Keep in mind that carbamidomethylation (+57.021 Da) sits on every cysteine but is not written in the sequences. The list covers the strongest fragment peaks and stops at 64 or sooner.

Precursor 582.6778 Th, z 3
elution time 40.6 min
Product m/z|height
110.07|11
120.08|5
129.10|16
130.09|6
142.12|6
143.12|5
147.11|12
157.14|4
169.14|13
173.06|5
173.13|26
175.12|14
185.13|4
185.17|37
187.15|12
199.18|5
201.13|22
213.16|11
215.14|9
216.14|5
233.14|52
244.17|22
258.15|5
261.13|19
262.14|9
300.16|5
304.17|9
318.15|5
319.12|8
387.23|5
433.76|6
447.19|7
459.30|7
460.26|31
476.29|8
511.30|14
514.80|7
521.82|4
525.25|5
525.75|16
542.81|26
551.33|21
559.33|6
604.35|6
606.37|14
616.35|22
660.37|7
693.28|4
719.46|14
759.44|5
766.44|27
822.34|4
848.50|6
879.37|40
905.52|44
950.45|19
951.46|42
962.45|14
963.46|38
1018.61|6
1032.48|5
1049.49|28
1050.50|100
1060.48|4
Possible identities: {"LTPVRPSVHVGLVEDK": "90%"}
Mods: none | Calculated monoisotopic mass: 1744.9836 Da | Cleavages seen: 5 of 15 | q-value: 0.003 | Protein match: Alpha/beta hydrolase (BTBSAS_10145, A0A1D2K034) | Position in protein: 74-89 | Species: Brochothrix thermosphacta | Neutral mass: 1745.012 Da | Order taken from the database: L1-T2, P3-H9, G11-E14
What each peak is: 110.07 [H immonium] | 129.10 [y1-H2O] | 130.09 [y1-NH3] | 147.11 [y1] | 187.15 [a2] | 215.14 [b2] | 262.14 [y2] | 511.30 [y14+++] | 660.37 [y6] | 759.44 [y7] | 766.44 [y14++]
Looks chimeric with: M[+15.9949]LGELFSKPK [z=2] - 244.17 [y2] | 261.13 [b2] | 318.15 [b3] | 459.30 [y4] | 606.37 [y5] | 719.46 [y6] | 848.50 [y7] | 905.52 [y8] | 1018.61 [y9]

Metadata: The sample: material: bacterial cells; medium: meat simulation medium; time: exponential growth phase. The proteins were cleaved with trypsin. Run on Q Exactive HF-X, fragmented with HCD.